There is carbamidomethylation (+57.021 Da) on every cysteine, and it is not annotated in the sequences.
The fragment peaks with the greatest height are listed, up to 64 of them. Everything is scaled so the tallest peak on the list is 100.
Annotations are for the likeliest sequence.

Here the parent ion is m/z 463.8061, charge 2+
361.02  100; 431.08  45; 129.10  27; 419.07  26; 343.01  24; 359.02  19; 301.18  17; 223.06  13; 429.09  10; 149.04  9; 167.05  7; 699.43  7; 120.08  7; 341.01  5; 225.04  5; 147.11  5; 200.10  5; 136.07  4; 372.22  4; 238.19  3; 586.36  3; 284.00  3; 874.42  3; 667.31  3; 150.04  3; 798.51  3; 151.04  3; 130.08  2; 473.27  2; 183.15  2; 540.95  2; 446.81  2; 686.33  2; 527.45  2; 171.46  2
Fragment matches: 147.11 -> y1 +K, 301.18 -> y3 +PG, 372.22 -> y4 +A, 473.27 -> y5 +T, 699.43 -> y7 +II, 129.10 -> y1-H2O, 130.08 -> y1-NH3
Suggested sequence: KVIITAPGK (45%) / KVLITAPGK (45%)
The sequence fits with Ile and with Leu.
Neutral mass: 925.598 Da

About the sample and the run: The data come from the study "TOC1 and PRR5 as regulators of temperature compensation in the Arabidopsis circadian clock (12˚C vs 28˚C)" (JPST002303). Organism(s): Arabidopsis thaliana. The protease here was trypsin. Fragment spectra were generated by HCD and measured on Orbitrap Exploris 480.